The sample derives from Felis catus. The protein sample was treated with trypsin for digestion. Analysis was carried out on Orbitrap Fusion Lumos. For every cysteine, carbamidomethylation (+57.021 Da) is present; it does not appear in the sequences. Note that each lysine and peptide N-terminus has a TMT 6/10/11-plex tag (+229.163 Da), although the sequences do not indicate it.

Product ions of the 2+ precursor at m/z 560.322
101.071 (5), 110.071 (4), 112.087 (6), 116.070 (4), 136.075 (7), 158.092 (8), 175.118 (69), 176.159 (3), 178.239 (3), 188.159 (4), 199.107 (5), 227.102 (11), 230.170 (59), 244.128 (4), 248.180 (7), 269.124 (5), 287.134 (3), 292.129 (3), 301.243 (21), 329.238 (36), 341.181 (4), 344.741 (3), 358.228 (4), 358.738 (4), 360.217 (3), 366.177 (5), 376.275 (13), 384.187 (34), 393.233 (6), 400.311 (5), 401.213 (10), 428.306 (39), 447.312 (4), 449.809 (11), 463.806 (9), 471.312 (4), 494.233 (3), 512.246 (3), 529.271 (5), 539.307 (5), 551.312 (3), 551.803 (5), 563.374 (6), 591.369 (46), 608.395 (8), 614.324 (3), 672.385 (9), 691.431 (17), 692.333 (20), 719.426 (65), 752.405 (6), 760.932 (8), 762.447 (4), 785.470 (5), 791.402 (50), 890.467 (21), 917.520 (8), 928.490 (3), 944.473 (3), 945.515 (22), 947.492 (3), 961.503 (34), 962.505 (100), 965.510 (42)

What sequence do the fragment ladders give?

Precursor at m/z 560.322 and 2+, hence neutral mass 1118.629 Da.

In the y series, reading runs from the C-terminus and begins at water plus a proton (19.018):
y1 175.118: +156.100 = R
y3 401.213: +226.095 = perhaps E + P (order unknown)
y4 529.271: +128.058 = Q
y5 692.333: +163.062 = Y
y6 791.402: +99.069 = V
Gap between the last y ion and the whole peptide (MH+): 328.23 = V with the terminal +229.16

The b-ion series, read from the N-terminus, with a start of 1.007 (one proton):
b1 329.238: +328.231 = V with the terminal +229.16
b2 428.306: +99.068 = V
b3 591.369: +163.063 = Y
b4 719.426: +128.057 = Q
b6 945.515: +226.089 = perhaps E + P (order unknown)
Beyond the last b ion, up to the whole peptide (MH+, less water): 156.11 = R

What the steps support is VVYQ[226.089]R; they leave the rest open.

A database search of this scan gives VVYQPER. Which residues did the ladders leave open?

PE accounts for the 226.089 gap (calc. 226.095).
Total: 1118.629 Da calculated, 1118.629 Da from the precursor.

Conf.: 99%
Assignments: y1 (175.118); y3 (401.213); y4 (529.271); y5 (692.333); y6 (791.402); b1 (329.238); b2 (428.306); b3 (591.369); b4 (719.426); b6 (945.515); y1-NH3 (158.092); y2-NH3 (287.134); y3-NH3 (384.187); y4-NH3 (512.246); b6-NH3 (928.490); a1 (301.243); a2 (400.311); a3 (563.374); a4 (691.431); a6 (917.520); precursor-H2O²⁺ (551.312); precursor-NH3²⁺ (551.803); PE-CO internal (199.107); PE internal (227.102); YQ internal (292.129); imm(Q) (101.071); imm(R-NH3) (112.087); imm(Y) (136.075); tag ion (230.170)